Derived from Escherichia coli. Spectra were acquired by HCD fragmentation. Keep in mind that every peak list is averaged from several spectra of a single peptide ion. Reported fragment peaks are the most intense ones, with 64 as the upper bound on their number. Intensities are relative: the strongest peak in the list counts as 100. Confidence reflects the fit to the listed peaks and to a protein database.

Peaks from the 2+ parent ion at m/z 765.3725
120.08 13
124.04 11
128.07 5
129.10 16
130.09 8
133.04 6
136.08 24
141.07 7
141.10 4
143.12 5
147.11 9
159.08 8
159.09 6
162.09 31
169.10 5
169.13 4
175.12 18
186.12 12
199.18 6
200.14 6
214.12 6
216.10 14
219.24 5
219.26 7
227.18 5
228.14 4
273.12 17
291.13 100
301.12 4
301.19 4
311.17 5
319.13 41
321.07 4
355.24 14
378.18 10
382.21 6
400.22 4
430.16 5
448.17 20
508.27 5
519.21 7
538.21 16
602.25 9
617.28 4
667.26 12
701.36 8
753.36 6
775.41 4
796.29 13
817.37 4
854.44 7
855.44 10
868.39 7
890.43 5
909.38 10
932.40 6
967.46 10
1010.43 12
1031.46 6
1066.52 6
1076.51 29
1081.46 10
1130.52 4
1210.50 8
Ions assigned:
175.12 y1 +R
617.28 y5
817.37 y7 +AE
932.40 y8 +D
1031.46 y9 +V
1130.52 y10 +V
159.08 b2 +SA
216.10 b3 +G
400.22 b5 +LA
753.36 y7-CH4SO
868.39 y8-CH4SO
967.46 y9-CH4SO
1066.52 y10-CH4SO
141.07 b2-H2O
311.17 b4-H2O
382.21 b5-H2O
Suggested sequence: SAGLAVVDAEGHM[+15.9949]TR [0.90]
Backbone bonds with an ion: 8 of 14